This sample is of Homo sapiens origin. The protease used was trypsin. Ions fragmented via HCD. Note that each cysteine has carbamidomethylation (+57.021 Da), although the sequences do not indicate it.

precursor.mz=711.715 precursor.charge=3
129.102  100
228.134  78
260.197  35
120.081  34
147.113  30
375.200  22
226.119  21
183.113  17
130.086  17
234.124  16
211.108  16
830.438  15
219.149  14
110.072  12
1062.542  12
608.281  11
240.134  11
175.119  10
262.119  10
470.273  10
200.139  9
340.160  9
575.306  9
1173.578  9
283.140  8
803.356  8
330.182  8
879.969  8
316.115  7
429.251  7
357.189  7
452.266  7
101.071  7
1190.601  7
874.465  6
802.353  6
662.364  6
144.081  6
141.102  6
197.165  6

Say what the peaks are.
147.113 (y1 +K), 260.197 (y2 +I), 575.306 (y5 +AED), 874.465 (y8 +GNK), 1062.542 (y10 +ST), 1190.601 (y11 +Q), 228.134 (b2 +IN), 375.200 (b3 +F), 879.969 (b17(2+)), 129.102 (y1-H2O), 130.086 (y1-NH3), 1173.578 (y11-NH3), 211.108 (b2-NH3), 357.189 (b3-H2O), 200.139 (a2), 234.124 (internal-NF-CO), 262.119 (internal-NF), 316.115 (internal-AED), 101.071 (Q immonium), 120.081 (F immonium)

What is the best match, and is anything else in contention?
INFVGGNKLQSTGNKAEDIK, probability 0.98